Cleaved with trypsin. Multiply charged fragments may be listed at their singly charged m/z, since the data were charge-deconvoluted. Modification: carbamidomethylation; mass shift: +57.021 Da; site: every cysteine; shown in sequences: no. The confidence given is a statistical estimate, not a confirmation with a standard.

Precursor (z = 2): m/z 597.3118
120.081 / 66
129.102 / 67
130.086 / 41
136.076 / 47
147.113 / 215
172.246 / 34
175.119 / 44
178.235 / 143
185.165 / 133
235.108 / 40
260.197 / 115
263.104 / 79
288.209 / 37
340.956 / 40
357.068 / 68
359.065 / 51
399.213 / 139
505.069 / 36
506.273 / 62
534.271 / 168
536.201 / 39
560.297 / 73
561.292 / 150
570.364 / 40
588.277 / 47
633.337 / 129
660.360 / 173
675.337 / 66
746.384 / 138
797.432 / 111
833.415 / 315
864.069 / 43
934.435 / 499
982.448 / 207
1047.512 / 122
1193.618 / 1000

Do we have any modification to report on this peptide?
Yes. Reportable: cyclisation to pyroglutamate on the N-terminus.

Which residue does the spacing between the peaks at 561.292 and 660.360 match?
Peak-to-peak difference 99.068; matches valine (V), residue mass 99.068.

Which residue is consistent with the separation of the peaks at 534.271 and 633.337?
Subtraction gives 99.066, which matches the residue mass of valine (V) (99.068).

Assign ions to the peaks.
147.113 = y1 +K, 260.197 = y2 +I, 561.292 = y5 +GDE, 660.360 = y6 +V, 399.213 = y7++ +H, 506.273 = y9++ +TL, 534.271 = b5, 633.337 = b6 +V, 934.435 = b9 +GDE, 1047.512 = b10 +I, 129.102 = y1-H2O, 130.086 = y1-NH3, 1193.618 = prec

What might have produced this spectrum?
[Gln->pyro-Glu]-QATLHVGDEIK
P(correct): 0.99
Runners-up: none